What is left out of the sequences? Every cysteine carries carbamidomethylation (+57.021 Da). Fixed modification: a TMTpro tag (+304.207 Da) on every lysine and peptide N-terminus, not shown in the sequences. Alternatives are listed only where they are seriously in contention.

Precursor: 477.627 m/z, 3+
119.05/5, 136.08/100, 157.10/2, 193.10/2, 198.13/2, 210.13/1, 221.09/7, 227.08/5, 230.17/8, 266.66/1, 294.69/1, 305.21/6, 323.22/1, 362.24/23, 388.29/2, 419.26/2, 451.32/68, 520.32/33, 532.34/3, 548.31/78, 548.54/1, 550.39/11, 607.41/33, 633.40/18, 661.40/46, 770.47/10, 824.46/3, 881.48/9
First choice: GWIYGVK (99%)
Share of listed intensity explained: 93%
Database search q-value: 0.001
Termini: one end was not made by the enzyme
Stretches of unproven order: none
Peak assignments: 136.08 = immonium Y, 548.31 = b(2), 451.32 = y(1), 661.40 = b(3), 520.32 = a(2), 607.41 = y(3), 362.24 = b(1), 633.40 = a(3), 550.39 = y(2), 770.47 = y(4), 881.48 = b(5), 221.09 = int YG, 305.21 = intact tag, 824.46 = b(4), 193.10 = int YG-CO, 157.10 = int GV

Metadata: Digested with trypsin. The instrument in this experiment was Orbitrap Exploris 480. Where isotope peaks gave a fragment's charge, it was converted to its singly charged m/z.